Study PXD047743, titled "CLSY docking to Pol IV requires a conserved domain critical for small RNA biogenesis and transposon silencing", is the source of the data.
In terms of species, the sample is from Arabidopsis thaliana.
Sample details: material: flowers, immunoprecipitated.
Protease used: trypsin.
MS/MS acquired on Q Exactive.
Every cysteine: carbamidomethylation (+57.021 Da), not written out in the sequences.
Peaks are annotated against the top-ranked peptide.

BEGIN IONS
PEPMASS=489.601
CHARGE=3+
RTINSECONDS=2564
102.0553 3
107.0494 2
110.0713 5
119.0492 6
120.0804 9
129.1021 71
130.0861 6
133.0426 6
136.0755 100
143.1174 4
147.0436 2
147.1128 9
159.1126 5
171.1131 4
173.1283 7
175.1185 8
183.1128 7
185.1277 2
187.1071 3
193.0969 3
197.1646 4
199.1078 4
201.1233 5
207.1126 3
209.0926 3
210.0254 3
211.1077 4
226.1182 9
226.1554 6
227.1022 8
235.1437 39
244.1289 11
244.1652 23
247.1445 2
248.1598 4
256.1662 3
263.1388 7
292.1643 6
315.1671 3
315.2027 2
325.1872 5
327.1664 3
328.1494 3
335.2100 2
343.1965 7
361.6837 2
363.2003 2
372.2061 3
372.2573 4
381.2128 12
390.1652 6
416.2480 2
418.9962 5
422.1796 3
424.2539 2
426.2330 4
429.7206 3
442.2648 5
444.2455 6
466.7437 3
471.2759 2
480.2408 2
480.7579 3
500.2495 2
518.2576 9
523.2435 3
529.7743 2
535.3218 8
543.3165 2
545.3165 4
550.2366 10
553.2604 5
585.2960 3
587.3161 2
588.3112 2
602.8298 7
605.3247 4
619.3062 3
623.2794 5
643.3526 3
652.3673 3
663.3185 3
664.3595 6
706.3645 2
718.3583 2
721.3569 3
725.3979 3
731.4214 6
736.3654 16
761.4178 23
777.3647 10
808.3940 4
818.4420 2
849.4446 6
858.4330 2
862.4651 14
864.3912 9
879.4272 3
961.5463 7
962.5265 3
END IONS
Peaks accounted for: 147.1128 y1; 244.1652 y2; 372.2573 y3; 535.3218 y4; 664.3595 y5; 761.4178 y6; 381.2128 y6²⁺; 862.4651 y7; 961.5463 y8; 545.3165 y9²⁺; 602.8298 y10²⁺; 652.3673 y11²⁺; 263.1388 b2; 605.3247 b5; 466.7437 b8²⁺; 129.1021 y1-H2O; 130.0861 y1-NH3; 226.1554 y2-H2O; 372.2061 y6-H2O²⁺; 643.3526 y11-H2O²⁺; 587.3161 b5-H2O; 235.1437 a2; 171.1131 int TP-CO; 173.1283 int VT-CO; 183.1128 int VT-H2O; 199.1078 int TP; 201.1233 int VT; 209.0926 int PE-H2O; 227.1022 int PE; 244.1289 int DK; 292.1643 int YK; 328.1494 int TPE; 343.1965 int VDK; 390.1652 int PEY; 442.2648 int VDKV; 444.2455 int DKVT; 518.2576 int PEYK; 102.0553 E immonium; 136.0755 Y immonium
Proposed sequence: YVDKVTPEYKPK, probability 99%
Molecular formula: C69H107N15O20; Explained intensity: 65%; Neutral mass: 1465.781 Da; Residues whose order the peaks leave open: none